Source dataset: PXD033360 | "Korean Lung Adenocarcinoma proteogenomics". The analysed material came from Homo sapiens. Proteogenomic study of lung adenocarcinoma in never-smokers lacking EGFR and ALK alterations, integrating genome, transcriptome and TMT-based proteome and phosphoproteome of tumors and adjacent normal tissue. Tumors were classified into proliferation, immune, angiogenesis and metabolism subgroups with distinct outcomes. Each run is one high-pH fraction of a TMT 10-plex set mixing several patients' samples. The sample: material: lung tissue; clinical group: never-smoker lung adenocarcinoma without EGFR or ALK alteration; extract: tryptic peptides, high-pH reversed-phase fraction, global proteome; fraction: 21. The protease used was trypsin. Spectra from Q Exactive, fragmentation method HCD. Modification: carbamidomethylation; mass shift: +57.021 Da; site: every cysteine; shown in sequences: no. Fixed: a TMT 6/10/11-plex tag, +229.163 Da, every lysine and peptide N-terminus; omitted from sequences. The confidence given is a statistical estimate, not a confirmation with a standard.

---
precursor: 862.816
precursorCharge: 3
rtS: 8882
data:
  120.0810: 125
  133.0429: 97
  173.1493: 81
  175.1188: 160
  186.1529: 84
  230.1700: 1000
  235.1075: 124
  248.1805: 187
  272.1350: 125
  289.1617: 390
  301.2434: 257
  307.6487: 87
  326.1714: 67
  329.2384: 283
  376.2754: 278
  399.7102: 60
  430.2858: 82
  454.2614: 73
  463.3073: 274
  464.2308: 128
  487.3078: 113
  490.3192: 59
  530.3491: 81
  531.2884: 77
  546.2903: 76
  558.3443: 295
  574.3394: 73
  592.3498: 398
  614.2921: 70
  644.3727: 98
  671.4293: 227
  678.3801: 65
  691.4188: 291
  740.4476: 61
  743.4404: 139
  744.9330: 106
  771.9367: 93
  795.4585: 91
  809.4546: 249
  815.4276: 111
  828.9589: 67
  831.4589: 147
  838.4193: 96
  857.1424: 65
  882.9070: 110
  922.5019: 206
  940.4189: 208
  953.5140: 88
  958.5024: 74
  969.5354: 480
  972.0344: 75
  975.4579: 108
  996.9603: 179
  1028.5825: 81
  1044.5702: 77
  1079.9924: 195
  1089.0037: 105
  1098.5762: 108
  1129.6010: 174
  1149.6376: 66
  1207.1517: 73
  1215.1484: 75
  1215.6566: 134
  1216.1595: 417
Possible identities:
1. VTGAICVNSKEPEVLLENR (99%)
Modifications: only the fixed ones
Molecular formula: C106[13C]8H194N28[15N]2O35S
Monoisotopic mass: 2585.4253 Da
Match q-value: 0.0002
Order taken from the database: S9-K10, P12-E13, L16-E17
Annotated peaks: immonium C(cam) at 133.0429; y1 at 175.1188; tag ion at 230.1700; y2-NH3 at 272.1350; y2 at 289.1617; a1 at 301.2434; int(PEV) at 326.1714; b1 at 329.2384; b2 at 430.2858; b3 at 487.3078; a4 at 530.3491; y4 at 531.2884; b4 at 558.3443; int(SKE) at 574.3394; y5 at 644.3727; b5 at 671.4293; y6 at 743.4404; b10(2+) at 744.9330; y11(2+) at 771.9367; b11(2+) at 809.4546; y12(2+) at 828.9589; b6 at 831.4589; precursor-NH3(3+) at 857.1424; b13(2+) at 922.5019; y14(2+) at 958.5024; y8 at 969.5354; b14(2+) at 972.0344; b15(2+) at 1028.5825; b8 at 1044.5702; y9 at 1098.5762; y18(2+) at 1129.6010; b17(2+) at 1149.6376